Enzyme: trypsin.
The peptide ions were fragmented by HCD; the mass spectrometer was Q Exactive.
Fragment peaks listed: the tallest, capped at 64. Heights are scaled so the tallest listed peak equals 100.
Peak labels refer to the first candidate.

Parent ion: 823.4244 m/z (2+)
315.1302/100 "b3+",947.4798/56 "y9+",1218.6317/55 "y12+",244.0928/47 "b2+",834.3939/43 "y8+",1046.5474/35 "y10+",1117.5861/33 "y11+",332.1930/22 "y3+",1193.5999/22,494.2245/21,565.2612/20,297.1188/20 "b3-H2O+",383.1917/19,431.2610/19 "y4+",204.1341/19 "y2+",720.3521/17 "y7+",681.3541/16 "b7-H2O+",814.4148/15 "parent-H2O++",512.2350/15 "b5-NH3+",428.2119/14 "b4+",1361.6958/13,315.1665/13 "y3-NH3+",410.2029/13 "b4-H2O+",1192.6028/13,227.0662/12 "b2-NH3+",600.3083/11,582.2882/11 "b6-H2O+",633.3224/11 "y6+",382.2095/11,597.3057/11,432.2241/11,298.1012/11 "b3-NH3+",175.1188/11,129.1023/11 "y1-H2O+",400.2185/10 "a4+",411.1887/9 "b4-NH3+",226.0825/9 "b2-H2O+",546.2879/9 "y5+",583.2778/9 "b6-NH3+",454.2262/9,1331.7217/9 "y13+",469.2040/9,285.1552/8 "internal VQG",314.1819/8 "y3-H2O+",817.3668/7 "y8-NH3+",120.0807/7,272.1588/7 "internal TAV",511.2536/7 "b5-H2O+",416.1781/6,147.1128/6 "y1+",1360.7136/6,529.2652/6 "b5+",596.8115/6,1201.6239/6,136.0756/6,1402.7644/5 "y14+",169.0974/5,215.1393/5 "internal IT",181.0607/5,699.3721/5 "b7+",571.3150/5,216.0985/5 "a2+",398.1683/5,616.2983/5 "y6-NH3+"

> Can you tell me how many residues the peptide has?
Its length is 16 residues.

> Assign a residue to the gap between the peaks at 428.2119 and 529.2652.
A residue mass of 101.0477, that of threonine (T), matches the observed gap of 101.0533.

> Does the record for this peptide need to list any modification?
None to report.

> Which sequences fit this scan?
QDAITAVINSSDVQGK
Match probability: 99%